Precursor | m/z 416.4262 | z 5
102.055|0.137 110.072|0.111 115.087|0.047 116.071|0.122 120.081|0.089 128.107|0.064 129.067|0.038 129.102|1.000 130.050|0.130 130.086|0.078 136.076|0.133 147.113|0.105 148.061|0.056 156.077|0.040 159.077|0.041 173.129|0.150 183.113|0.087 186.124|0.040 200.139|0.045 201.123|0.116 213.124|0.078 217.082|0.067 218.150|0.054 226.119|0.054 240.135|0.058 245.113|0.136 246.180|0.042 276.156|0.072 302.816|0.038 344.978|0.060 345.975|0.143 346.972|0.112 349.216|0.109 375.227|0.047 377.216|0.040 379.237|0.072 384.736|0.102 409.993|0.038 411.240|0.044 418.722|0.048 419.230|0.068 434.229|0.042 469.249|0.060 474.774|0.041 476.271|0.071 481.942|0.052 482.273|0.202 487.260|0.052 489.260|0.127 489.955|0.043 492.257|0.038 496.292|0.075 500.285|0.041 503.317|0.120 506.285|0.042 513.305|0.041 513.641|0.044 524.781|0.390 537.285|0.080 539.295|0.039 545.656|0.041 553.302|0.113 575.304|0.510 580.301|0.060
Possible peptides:
* KEGGKATVETDTGKTVTVKE (0.90)
Molecular formula: C87H152N24O34
Theoretical neutral mass: 2077.0903 Da
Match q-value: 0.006
Precursor neutral mass: 2077.095 Da
Ions assigned: y1 = 148.06; y2 = 276.16; y3 = 375.23; y4 = 476.27; y10++ = 539.30; b5 = 500.29; y1-H2O = 130.05; b2-H2O = 240.14; b5-H2O = 482.27; b8-H2O++ = 377.22; Imm-E = 102.06

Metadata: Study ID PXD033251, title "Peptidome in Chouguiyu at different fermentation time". Sample origin: Siniperca chuatsi. Experimental condition: material: fermented fish (Chouguiyu); treatment: spontaneous fermentation; time: 8 days fermentation; extract: peptide extract (0.01 M HCl, ethanol deproteinised). Digestion protocol: none (no protease). Data were collected with HCD fragmentation on Q Exactive HF.